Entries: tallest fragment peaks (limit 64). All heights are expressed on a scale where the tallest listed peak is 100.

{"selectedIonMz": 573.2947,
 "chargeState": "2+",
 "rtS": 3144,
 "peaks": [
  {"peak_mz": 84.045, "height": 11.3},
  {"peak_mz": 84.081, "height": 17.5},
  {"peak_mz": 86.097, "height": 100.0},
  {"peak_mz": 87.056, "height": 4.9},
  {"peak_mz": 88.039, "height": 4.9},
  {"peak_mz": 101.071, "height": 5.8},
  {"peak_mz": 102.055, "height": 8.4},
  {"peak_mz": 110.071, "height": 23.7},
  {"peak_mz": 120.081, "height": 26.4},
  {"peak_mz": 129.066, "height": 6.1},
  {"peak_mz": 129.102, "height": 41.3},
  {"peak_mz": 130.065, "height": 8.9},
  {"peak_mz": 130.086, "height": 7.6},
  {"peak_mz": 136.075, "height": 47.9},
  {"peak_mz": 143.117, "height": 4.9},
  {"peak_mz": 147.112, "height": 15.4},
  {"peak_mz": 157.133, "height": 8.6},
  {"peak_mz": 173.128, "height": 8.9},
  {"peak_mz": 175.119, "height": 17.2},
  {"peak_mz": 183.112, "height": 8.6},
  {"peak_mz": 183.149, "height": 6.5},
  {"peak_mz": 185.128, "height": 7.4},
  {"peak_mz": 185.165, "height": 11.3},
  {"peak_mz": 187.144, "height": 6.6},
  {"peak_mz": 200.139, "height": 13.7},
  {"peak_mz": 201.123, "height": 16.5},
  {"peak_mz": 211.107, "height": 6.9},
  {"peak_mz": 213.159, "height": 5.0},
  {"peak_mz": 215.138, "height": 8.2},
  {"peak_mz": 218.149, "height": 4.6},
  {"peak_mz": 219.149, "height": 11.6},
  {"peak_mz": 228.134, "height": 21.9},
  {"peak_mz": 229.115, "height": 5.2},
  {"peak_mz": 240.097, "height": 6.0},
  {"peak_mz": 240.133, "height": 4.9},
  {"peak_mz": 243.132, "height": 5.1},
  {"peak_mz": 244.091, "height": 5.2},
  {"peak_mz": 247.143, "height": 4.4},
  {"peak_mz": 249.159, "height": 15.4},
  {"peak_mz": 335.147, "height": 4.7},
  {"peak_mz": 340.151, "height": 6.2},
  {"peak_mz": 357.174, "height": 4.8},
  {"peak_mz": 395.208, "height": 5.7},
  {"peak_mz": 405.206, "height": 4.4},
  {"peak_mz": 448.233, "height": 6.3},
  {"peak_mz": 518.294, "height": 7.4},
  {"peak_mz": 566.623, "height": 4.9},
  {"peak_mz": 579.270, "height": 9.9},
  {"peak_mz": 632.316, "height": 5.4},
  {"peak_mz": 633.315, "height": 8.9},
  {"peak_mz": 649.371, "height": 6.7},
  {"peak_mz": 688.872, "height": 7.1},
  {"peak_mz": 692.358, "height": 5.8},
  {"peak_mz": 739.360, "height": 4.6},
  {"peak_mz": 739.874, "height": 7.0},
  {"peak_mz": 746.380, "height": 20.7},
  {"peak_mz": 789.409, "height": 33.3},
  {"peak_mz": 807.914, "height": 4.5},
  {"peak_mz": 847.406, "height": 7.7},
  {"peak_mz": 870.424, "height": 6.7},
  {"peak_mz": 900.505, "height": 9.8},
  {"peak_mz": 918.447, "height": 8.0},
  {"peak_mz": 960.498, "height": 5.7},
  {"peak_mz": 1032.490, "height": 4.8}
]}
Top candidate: INEPIMLC[Carbamidomethyl]R, confident
Modifications: carbamidomethylation on C8; Molecular formula: C48H84N14O14S2; Mass error: +1.4 ppm; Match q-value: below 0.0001; Species: Nasonia vitripennis; Neutral mass: 1144.575 Da; Order not shown by the fragments: none
Peaks accounted for:
84.045 → imm E-H2O
86.097 → imm L/I
87.056 → imm N
102.055 → imm E
175.119 → y1
200.139 → a2
211.107 → b2-NH3
228.134 → b2
335.147 → y2
340.151 → b3-NH3
357.174 → b3
395.208 → y6++
448.233 → y3
579.270 → y4
692.358 → y5
789.409 → y6
918.447 → y7
1032.490 → y8

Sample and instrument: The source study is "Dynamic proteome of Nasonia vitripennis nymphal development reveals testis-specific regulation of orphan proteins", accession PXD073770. The sample was obtained from Nasonia vitripennis. The digest was prepared with trypsin. Instrument of acquisition: Q Exactive HF.